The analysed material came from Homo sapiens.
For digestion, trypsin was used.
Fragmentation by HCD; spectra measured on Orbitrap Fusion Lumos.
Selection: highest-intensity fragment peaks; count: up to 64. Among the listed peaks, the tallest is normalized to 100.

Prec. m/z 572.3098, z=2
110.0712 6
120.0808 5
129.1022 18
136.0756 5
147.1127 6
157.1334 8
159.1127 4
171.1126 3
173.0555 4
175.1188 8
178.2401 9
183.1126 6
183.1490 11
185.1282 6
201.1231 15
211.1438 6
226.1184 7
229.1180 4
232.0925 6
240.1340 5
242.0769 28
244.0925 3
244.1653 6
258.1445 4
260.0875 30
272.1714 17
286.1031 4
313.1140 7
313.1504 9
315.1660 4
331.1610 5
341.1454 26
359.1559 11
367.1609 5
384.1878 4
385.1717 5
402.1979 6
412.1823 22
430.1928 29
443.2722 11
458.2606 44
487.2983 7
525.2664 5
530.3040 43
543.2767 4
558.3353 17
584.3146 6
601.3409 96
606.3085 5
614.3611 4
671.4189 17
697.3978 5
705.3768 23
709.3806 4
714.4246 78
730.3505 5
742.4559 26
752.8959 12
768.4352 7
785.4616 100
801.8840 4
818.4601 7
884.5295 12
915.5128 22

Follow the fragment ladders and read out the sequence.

At charge 2+, a precursor m/z of 572.3098 gives a neutral mass of 1142.605 Da.

Starting from water plus a proton (19.018), the y series reads from the C-terminus:
y1 175.1188: +156.1010 = R
y2 272.1714: +97.0526 = P
y3 443.2722: +171.1008 = K(+43.01)
y4 530.3040: +87.0318 = S
y5 601.3409: +71.0369 = A
y6 714.4246: +113.0837 = L/I
y7 785.4616: +71.0370 = A
y8 884.5295: +99.0679 = V
From the final y ion to the full peptide (MH+): 259.08 = maybe M + Q; order not shown

Reading the b ions from the N-terminus, with a proton (1.007) as the start:
b2 173.0555: +172.0482 = maybe D + G; order not shown
b3 260.0875: +87.0320 = S
b4 359.1559: +99.0684 = V
b5 430.1928: +71.0369 = A
b6 543.2767: +113.0839 = L/I

Result: [172.0482 Da]SVALASK[Carbamyl]PR, incomplete where a mass is shown. L stands for leucine or isoleucine, which have the same mass.

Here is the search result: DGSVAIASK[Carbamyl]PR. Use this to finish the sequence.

172.0482 = DG (calculated 172.048)
Total: 1142.604 Da calculated, 1142.605 Da from the precursor.

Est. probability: 90%
Ion assignments: 157.1334 [internal AI-CO], 171.1126 [internal VA], 173.0555 [b2+], 175.1188 [y1+], 185.1282 [internal AI], 232.0925 [a3+], 240.1340 [internal SVA-H2O], 242.0769 [b3-H2O+], 258.1445 [internal SVA], 260.0875 [b3+], 272.1714 [y2+], 315.1660 [internal GSVA], 331.1610 [a4+], 341.1454 [b4-H2O+], 359.1559 [b4+], 402.1979 [a5+], 412.1823 [b5-H2O+], 430.1928 [b5+], 443.2722 [y3+], 525.2664 [b6-H2O+], 530.3040 [y4+], 543.2767 [b6+], 584.3146 [y5-NH3+], 601.3409 [y5+], 697.3978 [y6-NH3+], 714.4246 [y6+], 768.4352 [y7-NH3+], 785.4616 [y7+], 884.5295 [y8+]